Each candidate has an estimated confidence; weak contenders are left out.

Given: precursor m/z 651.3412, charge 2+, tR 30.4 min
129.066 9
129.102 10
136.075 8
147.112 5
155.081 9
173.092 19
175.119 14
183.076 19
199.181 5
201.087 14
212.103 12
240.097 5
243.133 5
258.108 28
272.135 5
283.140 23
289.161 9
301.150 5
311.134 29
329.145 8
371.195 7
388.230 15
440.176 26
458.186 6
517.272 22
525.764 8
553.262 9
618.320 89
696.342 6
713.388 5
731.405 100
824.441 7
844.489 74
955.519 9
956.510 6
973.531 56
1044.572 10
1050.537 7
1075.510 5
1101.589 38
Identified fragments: int(AG) (129.066), a2 (173.092), y1 (175.119), b2-H2O (183.076), b2 (201.087), b3-H2O (240.097), int(EL) (243.133), b3 (258.108), y2-NH3 (272.135), y2 (289.161), a4 (301.150), b4-H2O (311.134), b4 (329.145), int(GAEL) (371.195), y3 (388.230), b5-H2O (440.176), b5 (458.186), y4 (517.272), b6-H2O (553.262), y5 (618.320), y6-H2O (713.388), y6 (731.405), y7 (844.489), y8-H2O (955.519), y8-NH3 (956.510), y8 (973.531), y9 (1044.572), y10 (1101.589)
Candidates:
1) EAGAELLTEVNR (confident)
Monoisotopic mass: 1300.6623 Da | Mass error: +4.3 ppm | Share of listed intensity explained: 86% | Backbone bonds with an ion: 10 of 11 | Neutral mass: 1300.668 Da | Order taken from the database: E1-A2

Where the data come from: The digestion used trypsin. Instrument: Orbitrap Fusion Lumos, HCD.